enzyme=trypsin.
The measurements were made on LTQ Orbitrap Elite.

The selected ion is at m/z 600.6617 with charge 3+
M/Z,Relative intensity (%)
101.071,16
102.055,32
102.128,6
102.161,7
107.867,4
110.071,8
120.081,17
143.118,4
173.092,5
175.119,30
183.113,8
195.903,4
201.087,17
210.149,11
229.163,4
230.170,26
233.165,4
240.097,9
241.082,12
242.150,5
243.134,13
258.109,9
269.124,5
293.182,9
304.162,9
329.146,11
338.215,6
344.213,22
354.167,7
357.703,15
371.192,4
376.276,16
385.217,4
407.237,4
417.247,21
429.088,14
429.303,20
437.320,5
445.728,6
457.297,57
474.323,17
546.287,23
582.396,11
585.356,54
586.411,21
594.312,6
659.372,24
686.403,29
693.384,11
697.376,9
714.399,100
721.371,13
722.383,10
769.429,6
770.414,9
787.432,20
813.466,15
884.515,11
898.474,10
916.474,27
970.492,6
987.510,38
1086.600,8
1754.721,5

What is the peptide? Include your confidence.
- (tmt)-GGLQEVAEQLELER: high

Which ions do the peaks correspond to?
y1 +R	175.119
y2 +E	304.162
y3 +L	417.247
y4 +E	546.287
y5 +L	659.372
y6 +Q	787.432
y7 +E	916.474
y8 +A	987.510
b2 +(tmt)-GG	344.213
b3 +L	457.297
b4 +Q	585.356
b5 +E	714.399
b6 +V	813.466
y6-H2O++	385.217
y8-NH3	970.492
b5-NH3	697.376
a3	429.303
a5	686.403
int(AE-CO)	173.092
int(AE)	201.087
int(QE-H2O)	240.097
int(LQ)	242.150
int(LE)	243.134
int(QE)	258.109
int(AEQ)	329.146
int(LQE)	371.192
Q immonium	101.071
E immonium	102.055
tag ion	230.170

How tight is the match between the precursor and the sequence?
Calculation gives m/z 600.6615, hence an error of +0.3 ppm.